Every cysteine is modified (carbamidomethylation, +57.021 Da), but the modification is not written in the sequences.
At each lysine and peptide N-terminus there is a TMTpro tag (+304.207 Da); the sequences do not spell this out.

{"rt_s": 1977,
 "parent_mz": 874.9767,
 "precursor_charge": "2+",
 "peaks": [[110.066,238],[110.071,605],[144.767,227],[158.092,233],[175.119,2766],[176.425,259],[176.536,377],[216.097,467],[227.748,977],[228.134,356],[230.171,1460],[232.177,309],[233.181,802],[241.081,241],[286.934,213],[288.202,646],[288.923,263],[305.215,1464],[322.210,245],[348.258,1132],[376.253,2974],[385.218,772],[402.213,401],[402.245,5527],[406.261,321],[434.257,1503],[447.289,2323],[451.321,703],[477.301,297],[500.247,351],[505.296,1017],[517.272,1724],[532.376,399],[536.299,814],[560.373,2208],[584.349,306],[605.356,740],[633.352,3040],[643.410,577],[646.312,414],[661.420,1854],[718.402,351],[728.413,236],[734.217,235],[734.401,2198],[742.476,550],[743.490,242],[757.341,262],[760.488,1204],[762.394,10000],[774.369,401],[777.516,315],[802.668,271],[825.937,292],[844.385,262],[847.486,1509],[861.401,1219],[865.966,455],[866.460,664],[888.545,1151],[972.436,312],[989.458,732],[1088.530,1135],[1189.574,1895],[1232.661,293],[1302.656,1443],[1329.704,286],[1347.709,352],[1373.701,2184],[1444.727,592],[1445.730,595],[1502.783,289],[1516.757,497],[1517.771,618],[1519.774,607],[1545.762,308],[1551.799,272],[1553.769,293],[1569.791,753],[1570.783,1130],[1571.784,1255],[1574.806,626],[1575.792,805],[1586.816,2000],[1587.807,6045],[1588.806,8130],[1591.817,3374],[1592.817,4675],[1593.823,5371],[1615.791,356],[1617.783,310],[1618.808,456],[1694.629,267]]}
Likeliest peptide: AALTVQSQEDNLR 0.99
Mods: only the fixed ones | Formula: C67[13C]7H126N20[15N]2O26 | Monoisotopic mass: 1747.9389 Da | Precursor mass error: -0.0 ppm | Bond coverage: 12 of 12 | Neutral mass: 1747.939 Da
Peak annotations: 158.092 = y(1)-NH3, 175.119 = y(1), 288.202 = y(2), 305.215 = whole tag, 348.258 = a(1), 376.253 = b(1), 385.218 = y(3)-NH3, 402.245 = y(3), 447.289 = b(2), 500.247 = y(4)-NH3, 517.272 = y(4), 532.376 = a(3), 560.373 = b(3), 643.410 = b(4)-H2O, 646.312 = y(5), 661.420 = b(4), 742.476 = b(5)-H2O, 757.341 = y(6)-NH3, 760.488 = b(5), 774.369 = y(6), 844.385 = y(7)-NH3, 861.401 = y(7), 865.966 = p-H2O++, 866.460 = p-NH3++, 888.545 = b(6), 972.436 = y(8)-NH3, 989.458 = y(8), 1088.530 = y(9), 1189.574 = y(10), 1232.661 = b(9), 1302.656 = y(11), 1329.704 = b(10)-H2O, 1347.709 = b(10), 1373.701 = y(12), 1444.727 = b(11)-NH3, 1445.730 = b(11)-NH3 13C, 1574.806 = b(12)

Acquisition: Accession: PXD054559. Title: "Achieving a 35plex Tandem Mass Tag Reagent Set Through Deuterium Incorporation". The analysed material came from Homo sapiens. Conditions of this sample: material: cells. Digestion of the proteins employed trypsin. The data were collected using HCD fragmentation.